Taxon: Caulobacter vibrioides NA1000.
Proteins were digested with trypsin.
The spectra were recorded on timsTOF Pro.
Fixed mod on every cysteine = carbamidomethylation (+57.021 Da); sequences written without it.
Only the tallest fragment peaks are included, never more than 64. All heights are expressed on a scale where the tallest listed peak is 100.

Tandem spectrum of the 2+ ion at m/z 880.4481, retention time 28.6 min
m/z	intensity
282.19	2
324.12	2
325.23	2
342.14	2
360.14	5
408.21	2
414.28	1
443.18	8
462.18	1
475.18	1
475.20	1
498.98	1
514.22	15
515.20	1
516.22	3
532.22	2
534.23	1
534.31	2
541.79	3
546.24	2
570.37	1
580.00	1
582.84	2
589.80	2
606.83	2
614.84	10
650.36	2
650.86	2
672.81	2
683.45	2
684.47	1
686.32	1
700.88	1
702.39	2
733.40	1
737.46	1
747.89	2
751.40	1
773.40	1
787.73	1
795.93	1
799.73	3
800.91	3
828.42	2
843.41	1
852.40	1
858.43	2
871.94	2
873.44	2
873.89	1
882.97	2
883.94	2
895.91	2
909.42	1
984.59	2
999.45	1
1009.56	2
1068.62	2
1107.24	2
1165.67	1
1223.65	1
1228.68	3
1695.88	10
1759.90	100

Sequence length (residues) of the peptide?
16 residues.

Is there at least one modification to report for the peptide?
Yes, the following: acetylation on the N-terminus and oxidation on M7.

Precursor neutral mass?
By the relation M = (m/z − 1.00728) × 2, M is 1758.882 Da.

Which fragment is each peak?
360.14 -> b3 | 414.28 -> y4 | 443.18 -> b4-H2O | 475.18 -> int(PM[Oxidation]TE) | 514.22 -> b5-H2O | 532.22 -> b5 | 570.37 -> y5 | 582.84 -> y11-CH4SO 2+ | 614.84 -> y11 2+ | 650.36 -> y12 2+ | 650.86 -> y12 2+ 13C | 683.45 -> y6 | 700.88 -> y13 2+ | 737.46 -> y7-NH3 | 751.40 -> y14 2+ | 871.94 -> p-NH3 2+ | 984.59 -> y9 | 1228.68 -> y11

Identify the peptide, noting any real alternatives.
[Acetyl]-TDTTAPM[Oxidation]TEALRPVAK
Chance of being right: 0.99

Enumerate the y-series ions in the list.
y4, y5, y6, y9, y11, y12, y13 and y14.

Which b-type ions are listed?
b3 and b5.

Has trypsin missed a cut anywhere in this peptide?
Count: 0.

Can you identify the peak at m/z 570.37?
Ion y5 is the peak at m/z 570.37: the last 5 residues (RPVAK), charge 1+.